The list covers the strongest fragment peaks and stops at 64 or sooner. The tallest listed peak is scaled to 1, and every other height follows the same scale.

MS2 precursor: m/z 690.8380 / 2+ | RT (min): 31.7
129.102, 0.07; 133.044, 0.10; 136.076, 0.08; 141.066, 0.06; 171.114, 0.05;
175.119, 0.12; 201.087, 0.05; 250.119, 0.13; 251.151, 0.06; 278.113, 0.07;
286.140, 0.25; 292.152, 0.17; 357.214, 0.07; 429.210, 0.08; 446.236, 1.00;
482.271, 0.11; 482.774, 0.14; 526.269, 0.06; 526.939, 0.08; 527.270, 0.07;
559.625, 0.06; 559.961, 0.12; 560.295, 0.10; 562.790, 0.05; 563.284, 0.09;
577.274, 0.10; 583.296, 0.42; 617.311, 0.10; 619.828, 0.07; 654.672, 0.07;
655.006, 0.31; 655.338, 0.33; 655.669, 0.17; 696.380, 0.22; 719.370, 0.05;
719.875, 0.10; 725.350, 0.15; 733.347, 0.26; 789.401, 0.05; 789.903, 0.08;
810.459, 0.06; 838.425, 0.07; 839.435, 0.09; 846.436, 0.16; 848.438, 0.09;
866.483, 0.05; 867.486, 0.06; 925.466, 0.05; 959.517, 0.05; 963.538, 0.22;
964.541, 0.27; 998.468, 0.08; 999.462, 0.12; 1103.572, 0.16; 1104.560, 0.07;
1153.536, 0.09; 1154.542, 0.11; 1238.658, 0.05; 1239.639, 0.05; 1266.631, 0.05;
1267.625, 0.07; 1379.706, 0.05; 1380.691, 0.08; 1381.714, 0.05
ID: NYGSLIGEATAER (0.90)
Formula: C58H93N17O22 | Calculated mass: 1379.6681 Da | Neutral mass: 1379.661 Da | Residues the ladder does not order: G3-S4, G7-E12
Fragment ions: 136.076 Y immonium, 175.119 y1, 250.119 a2, 278.113 b2, 733.347 y7, 846.436 y8, 959.517 y9, 1103.572 y11, 1266.631 y12, 1267.625 y12 13C

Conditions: Enzyme: trypsin. Acquired on LTQ Orbitrap Elite with HCD.